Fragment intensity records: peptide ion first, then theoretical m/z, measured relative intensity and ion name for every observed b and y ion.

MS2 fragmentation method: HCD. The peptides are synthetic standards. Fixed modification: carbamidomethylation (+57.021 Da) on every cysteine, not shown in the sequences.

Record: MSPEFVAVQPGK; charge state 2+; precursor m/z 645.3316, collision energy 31
147.113[50] = y1
204.134[70] = y2
219.080[120] = b2
301.187[889] = y3
429.246[130] = y4
445.175[30] = b4
528.314[140] = y5
536.295[999] = y10^2
579.811[60] = y11^2
592.244[30] = b5
599.351[460] = y6
691.312[20] = b6
698.420[360] = y7
762.349[20] = b7
845.488[619] = y8
861.417[10] = b8
974.531[220] = y9
1071.583[210] = y10
1158.615[40] = y11

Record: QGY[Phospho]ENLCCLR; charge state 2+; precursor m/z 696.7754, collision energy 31
175.119[320] = y1
186.087[60] = b2
288.203[130] = y2
448.234[430] = y3
608.264[999] = y4
721.348[380] = y5
835.391[470] = y6
964.434[260] = y7
1207.464[140] = y8
1264.485[130] = y9

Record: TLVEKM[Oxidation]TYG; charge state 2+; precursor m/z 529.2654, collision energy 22
215.139[679] = b2
239.103[120] = y2
314.207[120] = b3
340.150[20] = y3
410.218[60] = b7^2
422.199[230] = y7^2
443.250[40] = b4
478.742[40] = y8^2
487.186[10] = y4
491.749[220] = b8^2
615.281[110] = y5
718.380[20] = b6
744.323[340] = y6
819.428[220] = b7
843.392[999] = y7
956.476[20] = y8

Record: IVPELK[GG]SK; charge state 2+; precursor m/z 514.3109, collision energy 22
213.160[140] = b2
408.235[999] = y6^2
457.769[10] = y7^2
815.462[330] = y6